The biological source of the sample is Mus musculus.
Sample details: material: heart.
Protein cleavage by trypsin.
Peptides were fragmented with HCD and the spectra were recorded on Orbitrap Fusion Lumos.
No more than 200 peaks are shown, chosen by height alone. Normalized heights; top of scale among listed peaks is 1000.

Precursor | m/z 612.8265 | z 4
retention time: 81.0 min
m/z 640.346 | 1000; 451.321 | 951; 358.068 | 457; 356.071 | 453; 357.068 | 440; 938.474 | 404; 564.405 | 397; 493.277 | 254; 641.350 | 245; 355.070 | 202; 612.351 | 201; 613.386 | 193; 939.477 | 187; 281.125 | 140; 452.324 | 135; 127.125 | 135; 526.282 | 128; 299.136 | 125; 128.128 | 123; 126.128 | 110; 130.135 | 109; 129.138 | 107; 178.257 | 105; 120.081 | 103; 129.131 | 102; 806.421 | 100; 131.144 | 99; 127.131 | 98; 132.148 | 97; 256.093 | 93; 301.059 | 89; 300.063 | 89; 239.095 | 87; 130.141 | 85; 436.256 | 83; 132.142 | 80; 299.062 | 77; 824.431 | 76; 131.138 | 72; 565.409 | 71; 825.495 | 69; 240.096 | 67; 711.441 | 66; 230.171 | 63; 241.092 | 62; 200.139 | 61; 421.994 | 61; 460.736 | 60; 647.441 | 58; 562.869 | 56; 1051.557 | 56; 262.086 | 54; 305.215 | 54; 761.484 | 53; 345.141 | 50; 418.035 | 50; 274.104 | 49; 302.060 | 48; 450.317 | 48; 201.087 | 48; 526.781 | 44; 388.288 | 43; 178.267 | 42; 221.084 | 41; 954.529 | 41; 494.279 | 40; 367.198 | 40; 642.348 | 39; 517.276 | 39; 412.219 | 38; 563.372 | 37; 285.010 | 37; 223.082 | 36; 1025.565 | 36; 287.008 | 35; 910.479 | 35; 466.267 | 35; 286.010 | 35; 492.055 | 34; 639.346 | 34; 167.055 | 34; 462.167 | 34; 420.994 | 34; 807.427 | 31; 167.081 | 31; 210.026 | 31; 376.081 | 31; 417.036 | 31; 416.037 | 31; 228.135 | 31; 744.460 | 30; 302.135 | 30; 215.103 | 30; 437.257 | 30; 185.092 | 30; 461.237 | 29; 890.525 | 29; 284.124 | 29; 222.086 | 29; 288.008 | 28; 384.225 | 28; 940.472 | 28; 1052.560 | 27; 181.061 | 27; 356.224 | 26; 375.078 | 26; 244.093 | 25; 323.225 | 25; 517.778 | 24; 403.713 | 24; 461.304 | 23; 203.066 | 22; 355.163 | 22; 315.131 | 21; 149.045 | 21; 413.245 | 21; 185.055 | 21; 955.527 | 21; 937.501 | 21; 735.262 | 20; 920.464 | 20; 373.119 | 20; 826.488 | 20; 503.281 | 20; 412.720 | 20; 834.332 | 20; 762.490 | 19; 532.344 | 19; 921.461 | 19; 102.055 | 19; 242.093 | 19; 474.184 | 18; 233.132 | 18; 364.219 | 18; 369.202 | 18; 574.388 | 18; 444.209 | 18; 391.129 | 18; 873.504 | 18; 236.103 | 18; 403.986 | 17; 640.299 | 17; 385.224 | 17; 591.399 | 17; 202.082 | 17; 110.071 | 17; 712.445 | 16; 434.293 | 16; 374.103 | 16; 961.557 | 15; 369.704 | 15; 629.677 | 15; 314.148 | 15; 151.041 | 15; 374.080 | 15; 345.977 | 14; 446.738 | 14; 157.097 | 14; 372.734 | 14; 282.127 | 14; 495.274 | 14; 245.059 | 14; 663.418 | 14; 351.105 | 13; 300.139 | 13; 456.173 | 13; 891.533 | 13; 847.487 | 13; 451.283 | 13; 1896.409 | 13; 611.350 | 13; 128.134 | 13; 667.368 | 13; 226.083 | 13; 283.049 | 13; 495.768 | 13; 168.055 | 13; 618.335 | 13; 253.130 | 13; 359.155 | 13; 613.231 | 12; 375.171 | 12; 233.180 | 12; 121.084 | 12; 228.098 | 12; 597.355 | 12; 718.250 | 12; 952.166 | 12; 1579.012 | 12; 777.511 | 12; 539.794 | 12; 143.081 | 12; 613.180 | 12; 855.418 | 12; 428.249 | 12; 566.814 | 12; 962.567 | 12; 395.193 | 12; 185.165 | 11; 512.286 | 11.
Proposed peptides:
* [+304.2071]-MGFPSNIVDSAAENM[+15.9949]IK[+304.2071] (99%)
Chemical formula: C94[13C]14H176N22[15N]4O33S2; Theoretical neutral mass: 2447.2686 Da; Mass error: +3.4 ppm; Intensity explained: 59%; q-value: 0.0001; From protein: Succinate--CoA ligase [ADP-forming] subunit beta, mitochondrial (Sucla2, Q9Z2I9); Species: Mus musculus; Order not shown by the fragments: P4-S5, V8-A11
Explained peaks: immonium E = 102.055, immonium F = 120.081, immonium F isotope = 121.084, reporter = 126.128, reporter = 127.125, reporter = 127.131, reporter = 128.128, reporter = 128.134, reporter = 129.131, reporter = 129.138, reporter = 130.135, reporter = 130.141, reporter = 131.138, reporter = 131.144, reporter = 132.142, reporter = 132.148, internal-AA = 143.081, internal-PS-CO = 157.097, internal-PS-H2O = 167.081, internal-DS-H2O = 185.055, internal-PS = 185.092, internal-NI-CO = 200.139, internal-AE = 201.087, internal-SN = 202.082, internal-DS = 203.066, internal-VD = 215.103, internal-EN-H2O = 226.083, internal-NI = 228.135, internal-EN = 244.093, internal-DSA-H2O = 256.093, internal-NM[+15.9949] = 262.086, internal-DSA = 274.104, internal-PSN-H2O = 281.125, internal-PSN-H2O isotope = 282.127, internal-VDS-H2O = 284.124, internal-PSN = 299.136, internal-PSN isotope = 300.139, internal-VDS = 302.135, cleaved tag = 305.215, internal-AEN = 315.131, internal-DSAA = 345.141, y3^2 = 356.224, internal-SAAE = 359.155, internal-ENM[+15.9949]-H2O = 373.119, internal-NM[+15.9949]I = 375.171, internal-ENM[+15.9949] = 391.129, internal-PSNI = 412.219, y4^2 = 413.245, y1-NH3 = 434.293, b1 = 436.256, b1 isotope = 437.257, y1 = 451.321, y1 isotope = 452.324, internal-AENM[+15.9949] = 462.167, b2 = 493.277, b2 isotope = 494.279, y7-H2O^2 = 539.794, y2 = 564.405, y2 isotope = 565.409, b3 = 640.346, b3 isotope = 641.350, b3 2nd isotope = 642.348, y3-CH4SO = 647.441, y3 = 711.441, y3 isotope = 712.445, y4-CH4SO = 761.484, y4-CH4SO isotope = 762.490, b5-H2O = 806.421, b5-H2O isotope = 807.427, b5 = 824.431, y5-CH4SO = 890.525, y5-CH4SO isotope = 891.533, a6 = 910.479, b6-H2O = 920.464, b6-H2O isotope = 921.461, y5-NH3 = 937.501, b6 = 938.474, b6 isotope = 939.477, b6 2nd isotope = 940.472, y5 = 954.529, y5 isotope = 955.527, y6 = 1025.565, b7 = 1051.557, b7 isotope = 1052.560